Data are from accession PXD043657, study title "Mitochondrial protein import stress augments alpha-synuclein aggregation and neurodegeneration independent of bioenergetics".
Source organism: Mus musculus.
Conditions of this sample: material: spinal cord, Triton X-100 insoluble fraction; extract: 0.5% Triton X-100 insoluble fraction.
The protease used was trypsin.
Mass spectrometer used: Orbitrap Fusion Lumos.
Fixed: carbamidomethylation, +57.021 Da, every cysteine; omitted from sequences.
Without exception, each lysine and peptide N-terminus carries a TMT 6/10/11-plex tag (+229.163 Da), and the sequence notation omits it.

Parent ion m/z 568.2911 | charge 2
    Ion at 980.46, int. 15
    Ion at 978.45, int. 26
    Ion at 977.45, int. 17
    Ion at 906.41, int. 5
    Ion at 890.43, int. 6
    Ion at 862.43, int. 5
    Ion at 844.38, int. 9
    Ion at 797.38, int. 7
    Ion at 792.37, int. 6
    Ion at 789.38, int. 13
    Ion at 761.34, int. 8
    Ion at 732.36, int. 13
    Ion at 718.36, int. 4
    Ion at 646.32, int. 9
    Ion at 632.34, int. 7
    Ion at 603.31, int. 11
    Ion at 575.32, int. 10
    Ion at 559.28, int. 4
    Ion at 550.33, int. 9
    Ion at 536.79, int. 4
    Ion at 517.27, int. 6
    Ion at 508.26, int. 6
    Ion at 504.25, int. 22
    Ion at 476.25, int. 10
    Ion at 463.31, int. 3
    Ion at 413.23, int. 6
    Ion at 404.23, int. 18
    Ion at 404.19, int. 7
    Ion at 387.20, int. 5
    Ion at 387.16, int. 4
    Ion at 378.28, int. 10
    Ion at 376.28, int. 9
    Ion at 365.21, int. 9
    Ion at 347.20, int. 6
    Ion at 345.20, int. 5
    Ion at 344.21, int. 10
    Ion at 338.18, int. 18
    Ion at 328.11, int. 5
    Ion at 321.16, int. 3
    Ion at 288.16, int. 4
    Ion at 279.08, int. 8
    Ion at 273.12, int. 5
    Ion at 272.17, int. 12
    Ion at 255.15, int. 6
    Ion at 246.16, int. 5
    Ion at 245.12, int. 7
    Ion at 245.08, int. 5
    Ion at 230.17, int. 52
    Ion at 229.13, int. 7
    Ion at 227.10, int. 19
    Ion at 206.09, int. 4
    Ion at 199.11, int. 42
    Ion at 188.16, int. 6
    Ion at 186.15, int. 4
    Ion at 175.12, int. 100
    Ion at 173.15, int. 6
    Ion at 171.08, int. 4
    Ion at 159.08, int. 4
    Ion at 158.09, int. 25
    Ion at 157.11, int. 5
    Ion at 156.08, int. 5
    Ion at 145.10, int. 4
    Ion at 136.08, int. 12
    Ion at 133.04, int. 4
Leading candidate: NCVEGTAR, probability 0.99
Modified residues: only the fixed ones
Chemical formula: C42[13C]4H79N14[15N]O16S
Precursor error: +1.9 ppm
Matched intensity: 49%
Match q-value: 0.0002
Neutral mass: 1134.568 Da
Marked peaks: 133.04 imm. C(cam) | 157.11 y1-H2O | 158.09 y1-NH3 | 175.12 y1 | 229.13 y2-NH3 | 230.17 intact tag | 246.16 y2 | 344.21 b1 | 347.20 y3 | 387.20 y4-NH3 | 404.23 y4 | 476.25 a2 | 504.25 b2 | 559.28 parent-H2O^2 | 575.32 a3 | 603.31 b3 | 632.34 y6 | 732.36 b4 | 789.38 b5 | 792.37 y7 | 862.43 a6 | 890.43 b6